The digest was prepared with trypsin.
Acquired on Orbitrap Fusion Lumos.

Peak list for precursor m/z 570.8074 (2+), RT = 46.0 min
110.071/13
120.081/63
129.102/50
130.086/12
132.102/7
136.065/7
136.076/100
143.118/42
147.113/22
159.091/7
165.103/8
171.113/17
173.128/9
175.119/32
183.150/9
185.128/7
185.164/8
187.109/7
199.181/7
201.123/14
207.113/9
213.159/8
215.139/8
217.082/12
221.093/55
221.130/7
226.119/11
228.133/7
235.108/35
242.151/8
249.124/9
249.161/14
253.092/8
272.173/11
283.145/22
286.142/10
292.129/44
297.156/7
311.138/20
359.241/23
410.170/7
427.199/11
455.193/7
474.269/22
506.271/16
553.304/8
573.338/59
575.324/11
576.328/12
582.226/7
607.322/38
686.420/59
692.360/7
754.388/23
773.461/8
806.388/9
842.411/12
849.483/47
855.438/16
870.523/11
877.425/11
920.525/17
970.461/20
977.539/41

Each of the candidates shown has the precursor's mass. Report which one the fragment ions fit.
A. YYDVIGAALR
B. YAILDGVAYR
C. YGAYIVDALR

C - YGAYIVDALR.

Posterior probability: 99%
Matched peaks: 136.076 (imm Y); 175.119 (y1); 185.128 (internal AL); 185.164 (internal IV-CO); 207.113 (internal AY-CO); 213.159 (internal IV); 221.093 (b2); 235.108 (internal AY); 286.142 (internal VDA); 292.129 (b3); 359.241 (y3); 427.199 (a4); 455.193 (b4); 474.269 (y4); 573.338 (y5); 686.420 (y6); 849.483 (y7); 920.525 (y8); 977.539 (y9)